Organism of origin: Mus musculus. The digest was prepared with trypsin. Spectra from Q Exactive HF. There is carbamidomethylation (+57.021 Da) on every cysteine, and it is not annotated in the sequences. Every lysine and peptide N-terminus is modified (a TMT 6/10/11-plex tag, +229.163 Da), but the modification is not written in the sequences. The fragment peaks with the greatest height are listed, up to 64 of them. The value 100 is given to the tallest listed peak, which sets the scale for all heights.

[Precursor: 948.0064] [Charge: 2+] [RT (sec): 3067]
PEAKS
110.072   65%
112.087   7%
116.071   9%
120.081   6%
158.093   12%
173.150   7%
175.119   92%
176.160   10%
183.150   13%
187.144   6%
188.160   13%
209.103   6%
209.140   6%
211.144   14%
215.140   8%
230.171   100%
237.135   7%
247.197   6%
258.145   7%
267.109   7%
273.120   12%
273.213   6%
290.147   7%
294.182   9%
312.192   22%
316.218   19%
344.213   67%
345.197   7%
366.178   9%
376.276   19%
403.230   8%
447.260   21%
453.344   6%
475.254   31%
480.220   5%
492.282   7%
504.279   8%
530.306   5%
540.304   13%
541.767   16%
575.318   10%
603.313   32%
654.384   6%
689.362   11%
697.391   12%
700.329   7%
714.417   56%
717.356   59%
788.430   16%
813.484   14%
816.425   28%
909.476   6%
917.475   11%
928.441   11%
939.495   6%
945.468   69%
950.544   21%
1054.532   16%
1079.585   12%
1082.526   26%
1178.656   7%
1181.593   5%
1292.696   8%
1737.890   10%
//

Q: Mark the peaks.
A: 175.12 = y1 +R, 290.15 = y2 +D, 403.23 = y3 +L, 504.28 = y4 +T, 714.42 = y6 +PL, 813.48 = y7 +V, 950.54 = y8 +H, 1079.59 = y9 +E, 1178.66 = y10 +V, 1292.70 = y11 +N, 344.21 = b1 +N, 475.25 = b2 +M, 603.31 = b3 +Q, 717.36 = b4 +N, 816.43 = b5 +V, 945.47 = b6 +E, 1082.53 = b7 +H, 541.77 = b7++, 1181.59 = b8 +V, 158.09 = y1-NH3, 273.12 = y2-NH3, 697.39 = y6-NH3, 700.33 = b4-NH3, 928.44 = b6-NH3, 316.22 = a1, 447.26 = a2, 575.32 = a3, 689.36 = a4, 788.43 = a5, 917.48 = a6, 1054.53 = a7, 939.50 = parent-NH3++, 183.15 = int PL-CO, 187.14 = int LT-CO, 209.14 = int HV-CO, 211.14 = int PL, 215.14 = int LT, 237.14 = int HV, 267.11 = int EH, 294.18 = int PLT-H2O, 312.19 = int PLT, 366.18 = int VEH, 480.22 = int NVEH, 540.30 = int PLTLD, 110.07 = imm(H), 112.09 = imm(R-NH3), 230.17 = whole tag

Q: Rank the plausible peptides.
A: NMQNVEHVPLTLDR [99%]

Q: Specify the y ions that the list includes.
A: y1, y2, y3, y4, y6, y7, y8, y9, y10 and y11.

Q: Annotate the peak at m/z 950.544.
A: Identity of m/z 950.544: y8 - the last 8 residues (HVPLTLDR), charge 1+.

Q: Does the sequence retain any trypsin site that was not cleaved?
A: None were missed.

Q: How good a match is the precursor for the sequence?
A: The deviation from the calculated m/z of 948.0040 is +2.6 ppm.